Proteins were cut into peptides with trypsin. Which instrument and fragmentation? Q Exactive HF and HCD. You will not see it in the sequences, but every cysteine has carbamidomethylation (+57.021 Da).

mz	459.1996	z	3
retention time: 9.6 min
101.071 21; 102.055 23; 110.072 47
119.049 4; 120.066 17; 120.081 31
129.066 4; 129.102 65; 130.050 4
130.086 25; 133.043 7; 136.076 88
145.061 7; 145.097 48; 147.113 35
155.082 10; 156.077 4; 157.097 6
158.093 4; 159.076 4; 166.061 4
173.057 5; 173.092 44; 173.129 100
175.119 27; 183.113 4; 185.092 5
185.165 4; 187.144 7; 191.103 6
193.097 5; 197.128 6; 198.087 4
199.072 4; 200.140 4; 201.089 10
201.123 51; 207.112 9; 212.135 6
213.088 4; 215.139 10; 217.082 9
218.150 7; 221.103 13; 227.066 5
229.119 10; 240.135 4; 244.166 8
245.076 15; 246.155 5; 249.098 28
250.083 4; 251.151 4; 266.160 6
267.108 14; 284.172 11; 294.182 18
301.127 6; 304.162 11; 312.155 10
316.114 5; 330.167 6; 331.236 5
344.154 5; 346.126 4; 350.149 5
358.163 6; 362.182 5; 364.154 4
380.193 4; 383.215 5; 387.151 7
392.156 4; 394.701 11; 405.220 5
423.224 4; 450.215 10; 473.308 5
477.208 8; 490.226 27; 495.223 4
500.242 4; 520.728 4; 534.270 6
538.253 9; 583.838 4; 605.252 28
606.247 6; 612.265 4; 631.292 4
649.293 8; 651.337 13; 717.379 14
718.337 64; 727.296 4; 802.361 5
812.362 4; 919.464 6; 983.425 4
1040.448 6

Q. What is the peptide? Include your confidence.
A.
* TAYGGNYDSYHK | very likely

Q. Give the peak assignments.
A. 110.072 imm. H, 129.102 y1-H2O, 130.086 y1-NH3, 136.076 imm. Y, 145.097 a2, 147.113 y1, 155.082 b2-H2O, 173.092 b2, 266.160 y2-H2O, 284.172 y2, 392.156 int(YGGN), 520.728 y9++, 534.270 y4, 606.247 b11-H2O++, 631.292 y5-H2O, 649.293 y5, 727.296 b7, 812.362 y6, 983.425 y8, 1040.448 y9

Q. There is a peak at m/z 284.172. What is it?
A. m/z 284.172 is identified as y2, representing the last 2 residues (HK), charge 1+.

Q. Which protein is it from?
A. ABC transporter ATP-binding protein ARB1 (ARB1, P40024), residues 302 to 313.